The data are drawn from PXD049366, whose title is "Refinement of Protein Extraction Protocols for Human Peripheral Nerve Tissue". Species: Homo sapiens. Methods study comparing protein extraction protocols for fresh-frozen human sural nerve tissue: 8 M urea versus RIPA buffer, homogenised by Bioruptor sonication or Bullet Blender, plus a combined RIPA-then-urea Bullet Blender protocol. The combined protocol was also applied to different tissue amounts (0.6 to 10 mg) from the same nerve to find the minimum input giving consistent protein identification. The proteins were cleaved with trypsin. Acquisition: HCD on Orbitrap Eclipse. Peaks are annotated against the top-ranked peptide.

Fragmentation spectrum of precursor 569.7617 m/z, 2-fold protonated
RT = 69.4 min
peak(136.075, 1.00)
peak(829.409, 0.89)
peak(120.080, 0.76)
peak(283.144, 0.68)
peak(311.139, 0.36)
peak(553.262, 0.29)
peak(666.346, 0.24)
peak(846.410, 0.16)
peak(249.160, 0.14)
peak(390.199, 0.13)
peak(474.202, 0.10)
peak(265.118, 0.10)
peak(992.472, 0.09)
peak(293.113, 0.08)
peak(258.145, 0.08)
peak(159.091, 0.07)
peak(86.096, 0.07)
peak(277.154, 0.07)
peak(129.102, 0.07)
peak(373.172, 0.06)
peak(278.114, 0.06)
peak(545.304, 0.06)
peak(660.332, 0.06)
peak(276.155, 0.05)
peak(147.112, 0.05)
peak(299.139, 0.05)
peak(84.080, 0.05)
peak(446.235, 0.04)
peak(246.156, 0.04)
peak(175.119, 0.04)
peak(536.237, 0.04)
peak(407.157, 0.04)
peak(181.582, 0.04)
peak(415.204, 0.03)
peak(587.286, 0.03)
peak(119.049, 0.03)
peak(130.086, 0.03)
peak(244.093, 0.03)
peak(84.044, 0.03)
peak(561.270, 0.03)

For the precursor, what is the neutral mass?
1137.509 Da, the result of (m/z minus 1.00728) times 2.

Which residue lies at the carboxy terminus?
Arginine (R)

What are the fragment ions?
84.044 Imm-E-H2O | 136.075 Imm-Y | 159.091 Imm-W | 175.119 y1 | 246.156 y2 | 265.118 a2 | 293.113 b2 | 446.235 y4 | 545.304 y5 | 660.332 y6 | 846.410 y7

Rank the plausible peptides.
YEWDVAEAR 0.99
Probable second peptide in the scan: FYYIYNEK [z=2] - 147.112 y1 | 276.155 y2 | 311.139 b2 | 390.199 y3 | 474.202 b3 | 553.262 y4 | 587.286 b4 | 666.346 y5 | 829.409 y6 | 992.472 y7